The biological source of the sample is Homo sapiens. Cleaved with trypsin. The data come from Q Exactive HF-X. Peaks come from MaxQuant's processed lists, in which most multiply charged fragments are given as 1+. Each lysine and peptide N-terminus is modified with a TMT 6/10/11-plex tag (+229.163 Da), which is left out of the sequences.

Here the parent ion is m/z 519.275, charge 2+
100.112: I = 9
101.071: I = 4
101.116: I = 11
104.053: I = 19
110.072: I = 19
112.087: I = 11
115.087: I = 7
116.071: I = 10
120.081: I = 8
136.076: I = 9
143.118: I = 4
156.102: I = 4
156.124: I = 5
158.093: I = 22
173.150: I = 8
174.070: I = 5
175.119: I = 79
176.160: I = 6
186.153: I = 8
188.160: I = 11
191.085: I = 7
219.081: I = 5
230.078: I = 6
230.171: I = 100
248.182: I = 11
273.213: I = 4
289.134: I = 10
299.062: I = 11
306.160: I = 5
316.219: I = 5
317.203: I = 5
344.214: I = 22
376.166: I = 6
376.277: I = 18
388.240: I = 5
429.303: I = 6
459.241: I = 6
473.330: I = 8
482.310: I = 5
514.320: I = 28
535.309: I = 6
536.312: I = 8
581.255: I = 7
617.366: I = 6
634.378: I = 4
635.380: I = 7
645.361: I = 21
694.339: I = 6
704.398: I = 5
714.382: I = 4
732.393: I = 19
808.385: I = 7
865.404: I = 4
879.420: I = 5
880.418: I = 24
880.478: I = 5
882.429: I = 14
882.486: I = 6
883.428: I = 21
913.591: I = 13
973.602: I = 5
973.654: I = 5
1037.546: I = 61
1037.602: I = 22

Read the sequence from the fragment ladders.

The neutral mass of the precursor (m/z 519.275, 2+) is 1036.535 Da.

y ions read from the C-terminal end; the starting point is water plus a proton (19.018):
y1 175.119: +156.101 = R
y2 306.160: +131.041 = M
y(n) 581.255: +275.095 = a gap that could be M(+15.99) + Q
y(n) 694.339: +113.084 = L/I
Delta (MH+ - last y): 343.20 = N with the terminal +229.16

b series, N-terminal residue first, counted from a proton (1.007):
b1 344.214: +343.207 = N with the terminal +229.16
b3 514.320: +170.106 = a gap that could be A + V, or G + L/I
b4 645.361: +131.041 = M
b5 732.393: +87.032 = S
End of the b ladder to MH+ - H2O: 287.14 = a gap that could be M + R, or T + W

From b 514.320, y 581.255 and the neutral mass: 57.03 = G

The matched peptide is NLGMSMR, calculated mass 1036.536 Da. Caveat: nothing in these steps tells L from I.

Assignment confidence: firm, 98%
Peak labels: imm(M) (104.05), imm(R-NH3) (112.09), y1-NH3 (158.09), y1 (175.12), cleaved tag (230.17), y2-NH3 (289.13), y2 (306.16), a1 (316.22), b1 (344.21), y3-NH3 (376.17), a2 (429.30), b3 (514.32), y5 (581.26), a4 (617.37), b4 (645.36), y6 (694.34), a5 (704.40), b5-H2O (714.38), b5 (732.39), p (1037.55)